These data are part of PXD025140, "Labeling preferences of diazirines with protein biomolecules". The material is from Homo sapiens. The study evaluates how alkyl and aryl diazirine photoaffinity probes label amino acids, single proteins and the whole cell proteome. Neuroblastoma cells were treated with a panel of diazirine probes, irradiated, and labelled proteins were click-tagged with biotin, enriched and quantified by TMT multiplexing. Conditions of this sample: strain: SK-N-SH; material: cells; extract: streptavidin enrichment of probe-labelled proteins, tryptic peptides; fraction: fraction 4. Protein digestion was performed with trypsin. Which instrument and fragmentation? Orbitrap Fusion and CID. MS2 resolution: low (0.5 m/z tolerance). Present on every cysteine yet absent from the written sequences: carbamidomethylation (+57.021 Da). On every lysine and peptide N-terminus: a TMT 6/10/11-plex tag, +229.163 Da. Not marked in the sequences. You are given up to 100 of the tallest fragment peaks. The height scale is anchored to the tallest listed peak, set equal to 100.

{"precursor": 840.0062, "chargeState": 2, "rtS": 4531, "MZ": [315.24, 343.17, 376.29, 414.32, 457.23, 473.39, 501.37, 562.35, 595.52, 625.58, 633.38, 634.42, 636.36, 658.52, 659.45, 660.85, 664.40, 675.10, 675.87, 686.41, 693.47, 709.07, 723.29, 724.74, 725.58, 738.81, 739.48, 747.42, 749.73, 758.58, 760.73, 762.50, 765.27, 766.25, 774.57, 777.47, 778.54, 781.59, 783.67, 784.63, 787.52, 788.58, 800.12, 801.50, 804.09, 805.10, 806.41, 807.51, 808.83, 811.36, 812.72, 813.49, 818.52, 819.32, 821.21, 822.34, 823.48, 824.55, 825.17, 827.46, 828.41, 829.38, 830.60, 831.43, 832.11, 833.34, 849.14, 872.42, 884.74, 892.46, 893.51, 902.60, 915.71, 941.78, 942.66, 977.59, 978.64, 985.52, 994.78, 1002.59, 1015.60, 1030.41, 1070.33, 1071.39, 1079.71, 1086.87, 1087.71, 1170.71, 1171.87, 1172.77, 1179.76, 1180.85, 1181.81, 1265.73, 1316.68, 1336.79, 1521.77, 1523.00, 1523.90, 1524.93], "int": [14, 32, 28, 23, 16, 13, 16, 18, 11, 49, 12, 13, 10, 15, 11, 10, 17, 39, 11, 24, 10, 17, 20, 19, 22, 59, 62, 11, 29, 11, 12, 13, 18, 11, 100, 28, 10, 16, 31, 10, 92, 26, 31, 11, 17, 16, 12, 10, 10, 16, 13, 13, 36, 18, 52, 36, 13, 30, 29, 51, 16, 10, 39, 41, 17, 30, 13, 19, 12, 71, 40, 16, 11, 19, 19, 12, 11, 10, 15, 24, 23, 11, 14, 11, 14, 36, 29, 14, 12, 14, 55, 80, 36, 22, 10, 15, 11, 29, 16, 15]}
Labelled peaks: y5+ (787.52); y6+ (902.60); y7+ (1015.60); y9+ (1265.73); y9++ (633.38); y10+ (1336.79); b1+ (343.17); b2+ (414.32); b3+ (501.37); b4+ (664.40); b5+ (777.47); b6+ (892.46); b7++ (625.58); b8++ (675.10); b10++ (774.57); a1+ (315.24); a3+ (473.39); a4+ (636.36); p-H2O++ (830.60); b5+ isotope (778.54); y5+ isotope (788.58); b6+ isotope (893.51)
Matches:
1. LASYLDKVQAL | 99%
Modified residues: only the fixed ones
Theoretical neutral mass: 1678.0071 Da
Error: -5.5 ppm
Matched intensity: 30%
From protein: Keratin, type I cytoskeletal 9 (KRT9, P35527)
Protein positions: 164-174
Neutral mass: 1677.998 Da
Cleavage: one end was not made by the enzyme
Order not fixed by the main ion series: Q9-A10